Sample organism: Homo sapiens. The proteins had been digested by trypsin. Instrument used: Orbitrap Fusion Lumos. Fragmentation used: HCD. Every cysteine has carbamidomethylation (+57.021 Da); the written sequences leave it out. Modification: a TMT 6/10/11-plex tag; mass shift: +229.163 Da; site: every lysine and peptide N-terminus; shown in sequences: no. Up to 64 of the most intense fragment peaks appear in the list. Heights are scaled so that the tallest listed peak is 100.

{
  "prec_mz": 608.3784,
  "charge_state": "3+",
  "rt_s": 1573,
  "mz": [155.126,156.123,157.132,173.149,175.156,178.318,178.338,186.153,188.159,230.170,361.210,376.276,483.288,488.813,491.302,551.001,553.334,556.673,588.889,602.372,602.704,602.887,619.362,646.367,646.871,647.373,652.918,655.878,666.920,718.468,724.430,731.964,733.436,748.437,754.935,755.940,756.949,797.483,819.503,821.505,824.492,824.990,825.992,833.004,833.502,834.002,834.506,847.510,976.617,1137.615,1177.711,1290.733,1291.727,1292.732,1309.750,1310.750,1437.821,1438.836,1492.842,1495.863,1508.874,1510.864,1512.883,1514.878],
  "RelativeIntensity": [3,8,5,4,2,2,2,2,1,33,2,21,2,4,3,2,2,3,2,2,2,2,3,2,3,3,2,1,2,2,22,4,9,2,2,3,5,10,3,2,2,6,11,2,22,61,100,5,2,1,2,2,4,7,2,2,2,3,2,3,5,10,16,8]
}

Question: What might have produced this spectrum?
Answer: MKEKQDK
ID confidence: 0.99

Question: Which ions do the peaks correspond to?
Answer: whole tag = 230.170, b1 = 361.210, y1 = 376.276, y4²⁺ = 488.813, y2 = 491.302, y5²⁺ = 553.334, precursor-H2O³⁺ = 602.372, precursor-NH3³⁺ = 602.704, b4²⁺ = 602.887, y3 = 619.362, b5²⁺ = 666.920, b2 = 718.468, b6²⁺ = 724.430, y6²⁺ = 731.964, b3 = 847.510, y4 = 976.617

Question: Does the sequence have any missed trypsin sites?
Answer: Missed cleavage count: 2; located after K2 and K4.

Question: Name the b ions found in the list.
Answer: b1, b2, b3, b4, b5 and b6.

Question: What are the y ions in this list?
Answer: y1, y2, y3, y4, y5 and y6.